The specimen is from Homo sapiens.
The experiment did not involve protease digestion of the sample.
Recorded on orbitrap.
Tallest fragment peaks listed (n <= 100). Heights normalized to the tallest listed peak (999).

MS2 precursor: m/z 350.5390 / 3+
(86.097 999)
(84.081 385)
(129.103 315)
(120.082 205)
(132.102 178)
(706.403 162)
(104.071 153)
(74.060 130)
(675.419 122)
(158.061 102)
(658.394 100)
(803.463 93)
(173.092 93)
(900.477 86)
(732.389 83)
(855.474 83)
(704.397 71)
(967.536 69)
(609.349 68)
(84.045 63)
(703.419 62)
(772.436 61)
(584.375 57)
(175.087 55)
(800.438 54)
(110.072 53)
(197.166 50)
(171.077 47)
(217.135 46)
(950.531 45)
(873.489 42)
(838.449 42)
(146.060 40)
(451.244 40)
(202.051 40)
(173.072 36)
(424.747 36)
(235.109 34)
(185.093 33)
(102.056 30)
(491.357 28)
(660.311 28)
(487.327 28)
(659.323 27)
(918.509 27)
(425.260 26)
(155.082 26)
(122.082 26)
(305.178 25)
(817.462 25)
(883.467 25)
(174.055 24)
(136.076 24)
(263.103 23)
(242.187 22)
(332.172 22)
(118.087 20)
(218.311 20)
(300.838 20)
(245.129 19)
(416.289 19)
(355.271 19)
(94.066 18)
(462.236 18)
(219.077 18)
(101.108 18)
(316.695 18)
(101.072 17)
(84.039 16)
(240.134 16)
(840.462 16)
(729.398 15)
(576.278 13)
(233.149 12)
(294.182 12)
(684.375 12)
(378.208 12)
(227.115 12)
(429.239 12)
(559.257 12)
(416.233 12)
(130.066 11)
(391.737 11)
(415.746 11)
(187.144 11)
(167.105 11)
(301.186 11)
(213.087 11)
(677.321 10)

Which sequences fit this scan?
  KIKDFANTI [probable, 95%]

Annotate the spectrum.
y1 at 132.102, y2 at 233.149, b2 at 242.187, b5^2+ at 316.695, b6 at 703.419, b7 at 817.462, b8 at 918.509, b7-NH3 at 800.438, b8-NH3^2+ at 451.244, a1 at 101.108, a6 at 675.419, internal KDFA at 462.236, imm(T) at 74.060, imm(K-NH3) at 84.081, imm(L/I) at 86.097, imm(F) at 120.082

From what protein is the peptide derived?
Phosphatidate cytidylyltransferase 1 (CDS1, Q92903), residues 382 to 390 (shared; other genes: 1).

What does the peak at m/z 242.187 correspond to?
At m/z 242.187: b2, corresponding to the first 2 residues (KI), charge 1+.

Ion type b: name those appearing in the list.
b2, b5, b6, b7 and b8.

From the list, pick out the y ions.
y1 and y2.